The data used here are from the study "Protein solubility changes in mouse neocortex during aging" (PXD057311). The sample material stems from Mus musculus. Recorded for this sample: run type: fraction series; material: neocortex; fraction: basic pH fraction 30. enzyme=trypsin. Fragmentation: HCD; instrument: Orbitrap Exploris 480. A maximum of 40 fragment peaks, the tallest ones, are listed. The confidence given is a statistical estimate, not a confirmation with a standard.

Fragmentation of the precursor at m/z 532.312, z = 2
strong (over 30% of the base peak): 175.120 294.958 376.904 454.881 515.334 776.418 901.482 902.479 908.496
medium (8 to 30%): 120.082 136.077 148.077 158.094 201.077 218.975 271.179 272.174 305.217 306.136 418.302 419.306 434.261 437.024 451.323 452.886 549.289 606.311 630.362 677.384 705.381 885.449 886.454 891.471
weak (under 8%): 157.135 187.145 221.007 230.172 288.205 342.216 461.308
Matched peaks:
* 175.120 = y1 +R
* 288.205 = y2 +L
* 515.334 = y5 +GVA
* 630.362 = y6 +D
* 434.261 = b1 +(tmtpro)-E
* 549.289 = b2 +D
* 606.311 = b3 +G
* 705.381 = b4 +V
* 776.418 = b5 +A
* 158.094 = y1-17
* 271.179 = y2-17
* 342.216 = y3-17
* 677.384 = a4
* 305.217 = intact tag
Sequence: (tmtpro)-EDGVALR
Match confidence: 99%
Calculated mass: 1062.5994 Da | Share of listed intensity explained: 39% | Cleavages seen: 6 of 6 | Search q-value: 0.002 | Protein: Transcription factor 4 (Tcf4, Q60722) | Taxon: Mus musculus